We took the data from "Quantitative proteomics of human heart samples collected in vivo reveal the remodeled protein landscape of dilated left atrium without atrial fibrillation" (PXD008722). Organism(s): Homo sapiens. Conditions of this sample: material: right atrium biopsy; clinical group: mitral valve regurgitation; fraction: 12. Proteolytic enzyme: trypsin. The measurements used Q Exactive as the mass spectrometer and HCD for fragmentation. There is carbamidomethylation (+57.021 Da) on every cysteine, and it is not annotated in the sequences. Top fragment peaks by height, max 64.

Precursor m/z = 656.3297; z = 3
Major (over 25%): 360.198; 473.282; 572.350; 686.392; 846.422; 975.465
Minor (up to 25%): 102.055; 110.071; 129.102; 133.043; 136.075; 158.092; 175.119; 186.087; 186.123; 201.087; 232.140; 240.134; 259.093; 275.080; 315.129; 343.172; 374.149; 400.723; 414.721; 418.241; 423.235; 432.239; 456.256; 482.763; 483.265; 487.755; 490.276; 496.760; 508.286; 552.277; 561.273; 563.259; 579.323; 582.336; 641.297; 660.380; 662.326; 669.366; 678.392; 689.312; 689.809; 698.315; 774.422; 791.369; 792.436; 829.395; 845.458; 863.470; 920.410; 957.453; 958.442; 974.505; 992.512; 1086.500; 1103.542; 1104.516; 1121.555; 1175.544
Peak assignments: 175.119 [y1], 232.140 [y2], 360.198 [y3], 473.282 [y4], 572.350 [y5], 686.392 [y6], 846.422 [y7], 975.465 [y8], 1104.516 [y9], 1175.544 [y10], 508.286 [b4], 579.323 [b5], 678.392 [b6], 792.436 [b7], 863.470 [b8], 432.239 [b8++], 992.512 [b9], 496.760 [b9++], 1121.555 [b10], 641.297 [b11++], 698.315 [b12++], 158.092 [y1-NH3], 343.172 [y3-NH3], 456.256 [y4-NH3], 669.366 [y6-NH3], 829.395 [y7-NH3], 957.453 [y8-H2O], 958.442 [y8-NH3], 1086.500 [y9-H2O], 240.134 [b2-H2O], 490.276 [b4-H2O], 660.380 [b6-H2O], 774.422 [b7-H2O], 845.458 [b8-H2O], 423.235 [b8-H2O++], 974.505 [b9-H2O], 487.755 [b9-H2O++], 1103.542 [b10-H2O], 552.277 [b10-H2O++], 689.312 [b12-H2O++], 689.809 [b12-NH3++], 102.055 [a1], 186.087 [int. NA], 201.087 [int. AE], 259.093 [int. EE], 275.080 [int. CN], 315.129 [int. NAE], 374.149 [int. CNV], 110.071 [H immonium], 133.043 [C(cam) immonium]
Likeliest peptide: EKLHAVNAEECNVLQGR
Chance of being right: 0.99
Modified residues: only the fixed ones
Formula: C81H135N27O28S
Precursor mass error: -0.9 ppm
Bonds covered: 13 of 16
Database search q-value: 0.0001
Neutral mass: 1965.967 Da
Order taken from the database: E1-H4